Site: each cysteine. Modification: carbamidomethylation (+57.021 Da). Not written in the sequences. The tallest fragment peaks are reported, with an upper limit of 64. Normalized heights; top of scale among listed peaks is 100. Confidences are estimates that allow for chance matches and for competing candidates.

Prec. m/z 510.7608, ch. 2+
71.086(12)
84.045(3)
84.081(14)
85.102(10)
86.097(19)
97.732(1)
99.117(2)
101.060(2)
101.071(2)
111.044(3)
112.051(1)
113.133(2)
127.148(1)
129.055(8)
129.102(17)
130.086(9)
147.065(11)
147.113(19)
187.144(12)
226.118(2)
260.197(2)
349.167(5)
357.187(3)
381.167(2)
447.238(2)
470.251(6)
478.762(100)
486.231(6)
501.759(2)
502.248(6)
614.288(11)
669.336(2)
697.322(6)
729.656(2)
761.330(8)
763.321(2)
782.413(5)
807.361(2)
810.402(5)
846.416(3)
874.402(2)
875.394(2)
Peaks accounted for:
84.045  imm E-H2O
84.081  imm K-NH3
86.097  imm L/I
101.071  imm Q
129.102  y1-H2O
130.086  y1-NH3
147.113  y1
260.197  y2
357.187  b3
381.167  b6^2
478.762  parent-CH4SO^2
486.231  b4
501.759  parent-H2O^2
502.248  parent-NH3^2
614.288  b5
697.322  b6-CH4SO
761.330  b6
846.416  a7
874.402  b7
Candidates, best first:
* RAEEQM(ox)LK (confident)
Elemental formula: C41H73N13O15S; Backbone bonds with an ion: 5 of 7; Taxon: Homo sapiens; Measured neutral mass: 1019.507 Da; Order not shown by the fragments: R1-E3

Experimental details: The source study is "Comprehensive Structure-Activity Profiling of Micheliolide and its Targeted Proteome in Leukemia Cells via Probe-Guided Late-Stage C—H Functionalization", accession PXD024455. Sample from Homo sapiens. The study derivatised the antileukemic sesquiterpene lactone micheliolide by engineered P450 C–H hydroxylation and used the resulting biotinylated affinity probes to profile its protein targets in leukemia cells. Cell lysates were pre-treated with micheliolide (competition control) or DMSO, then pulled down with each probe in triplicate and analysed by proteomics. Sample details: strain: M9-ENL1; material: cell lysate; extract: neutravidin pull-down with biotinylated micheliolide probe. Proteins were cut into peptides with trypsin. Acquisition: HCD on Q Exactive Plus.